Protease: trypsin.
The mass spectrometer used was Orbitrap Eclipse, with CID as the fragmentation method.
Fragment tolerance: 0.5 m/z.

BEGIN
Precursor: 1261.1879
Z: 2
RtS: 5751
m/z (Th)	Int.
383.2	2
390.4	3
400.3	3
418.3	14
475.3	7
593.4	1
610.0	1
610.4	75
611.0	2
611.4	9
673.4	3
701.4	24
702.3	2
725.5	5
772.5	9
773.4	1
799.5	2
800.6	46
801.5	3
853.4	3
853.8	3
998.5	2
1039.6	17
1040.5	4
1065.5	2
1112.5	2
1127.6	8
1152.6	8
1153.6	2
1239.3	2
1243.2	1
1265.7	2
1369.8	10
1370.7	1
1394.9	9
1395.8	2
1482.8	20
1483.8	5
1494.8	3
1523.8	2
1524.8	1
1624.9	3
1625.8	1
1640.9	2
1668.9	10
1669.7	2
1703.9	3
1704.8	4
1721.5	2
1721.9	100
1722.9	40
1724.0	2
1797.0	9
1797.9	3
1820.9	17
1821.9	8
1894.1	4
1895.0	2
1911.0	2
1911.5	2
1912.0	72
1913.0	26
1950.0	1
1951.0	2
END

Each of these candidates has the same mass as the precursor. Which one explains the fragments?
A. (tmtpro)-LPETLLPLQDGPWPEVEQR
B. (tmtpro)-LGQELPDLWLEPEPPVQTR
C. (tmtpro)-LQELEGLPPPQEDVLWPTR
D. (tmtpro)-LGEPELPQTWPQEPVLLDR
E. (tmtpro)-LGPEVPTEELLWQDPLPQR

E = (tmtpro)-LGPEVPTEELLWQDPLPQR. Number of matched b and y ions: 2 for A, 2 for B, 1 for C, 5 for D and 24 for E.

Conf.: 99%
Marked peaks:
m/z 383.2: y3-NH3
m/z 390.4: a1
m/z 400.3: y3
m/z 418.3: b1
m/z 475.3: b2
m/z 610.4: y5
m/z 673.4: a4
m/z 701.4: b4
m/z 702.3: b4 M+1
m/z 725.5: y6
m/z 772.5: a5
m/z 800.6: b5
m/z 801.5: b5 M+1
m/z 853.4: y7
m/z 1039.6: y8
m/z 1040.5: y8 M+1
m/z 1127.6: b8
m/z 1152.6: y9
m/z 1153.6: y9 M+1
m/z 1369.8: b10
m/z 1370.7: b10 M+1
m/z 1394.9: y11
m/z 1395.8: y11 M+1
m/z 1482.8: b11
m/z 1483.8: b11 M+1
m/z 1523.8: y12
m/z 1524.8: y12 M+1
m/z 1624.9: y13
m/z 1625.8: y13 M+1
m/z 1640.9: a12
m/z 1668.9: b12
m/z 1703.9: y14-H2O
m/z 1704.8: y14-NH3
m/z 1721.9: y14
m/z 1722.9: y14 M+1
m/z 1797.0: b13
m/z 1797.9: b13 M+1
m/z 1820.9: y15
m/z 1821.9: y15 M+1
m/z 1894.1: b14-H2O
m/z 1912.0: b14
m/z 1913.0: b14 M+1